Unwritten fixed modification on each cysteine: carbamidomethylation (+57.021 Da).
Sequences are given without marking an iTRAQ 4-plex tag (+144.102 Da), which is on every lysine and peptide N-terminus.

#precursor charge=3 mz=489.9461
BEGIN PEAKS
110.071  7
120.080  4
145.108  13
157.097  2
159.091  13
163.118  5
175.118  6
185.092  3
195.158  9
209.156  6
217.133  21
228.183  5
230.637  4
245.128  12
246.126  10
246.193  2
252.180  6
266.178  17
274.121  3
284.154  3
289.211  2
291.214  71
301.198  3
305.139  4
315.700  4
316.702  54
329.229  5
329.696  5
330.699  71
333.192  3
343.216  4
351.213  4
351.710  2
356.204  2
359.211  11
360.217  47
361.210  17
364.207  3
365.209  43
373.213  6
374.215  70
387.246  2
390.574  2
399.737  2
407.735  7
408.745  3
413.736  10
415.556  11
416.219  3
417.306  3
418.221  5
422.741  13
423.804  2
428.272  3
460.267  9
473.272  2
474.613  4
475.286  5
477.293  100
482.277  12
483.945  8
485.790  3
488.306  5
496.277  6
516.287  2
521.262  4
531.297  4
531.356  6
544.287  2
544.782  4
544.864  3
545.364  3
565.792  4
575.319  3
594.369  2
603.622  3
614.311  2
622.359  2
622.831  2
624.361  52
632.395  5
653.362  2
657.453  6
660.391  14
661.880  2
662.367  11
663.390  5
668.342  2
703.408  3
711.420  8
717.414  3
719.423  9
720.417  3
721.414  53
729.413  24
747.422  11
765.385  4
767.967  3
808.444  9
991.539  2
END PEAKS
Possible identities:
1) KNESPFWK	0.99
Modified residues: only the fixed ones; Error: -5.6 ppm; Matched intensity: 65%; Cleavages seen: 7 of 7; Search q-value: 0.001; Protein match: Proliferation marker protein Ki-67 (MKI67, P46013); Stretches of unproven order: none
Matched peaks: 291.214 (y1); 477.293 (y2); 624.361 (y3); 721.414 (y4); 361.210 (y4^2+); 808.444 (y5); 417.306 (b1); 209.156 (b1^2+); 266.178 (b2^2+); 660.391 (b3); 330.699 (b3^2+); 747.422 (b4); 374.215 (b4^2+); 422.741 (b5^2+); 991.539 (b6); 496.277 (b6^2+); 460.267 (y2-NH3); 230.637 (y2-NH3^2+); 703.408 (y4-H2O); 729.413 (b4-H2O); 365.209 (b4-H2O^2+); 413.736 (b5-H2O^2+); 632.395 (a3); 719.423 (a4); 483.945 (precursor-H2O^3+); 157.097 (int SP-CO); 185.092 (int SP); 217.133 (int PF-CO); 245.128 (int PF); 120.080 (Imm-F); 159.091 (Imm-W); 145.108 (cleaved tag); 720.417 (a4 isotope)

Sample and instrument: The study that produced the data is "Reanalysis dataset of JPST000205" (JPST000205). Derived from Homo sapiens. Sample conditions: strain: HCT116; material: cells; health: colorectal cancer; itraq mix: metastatic clone (116, 117) vs non-metastatic parent clone (114, 115). Proteolytic enzyme: trypsin. Acquisition instrument: LTQ Orbitrap Velos.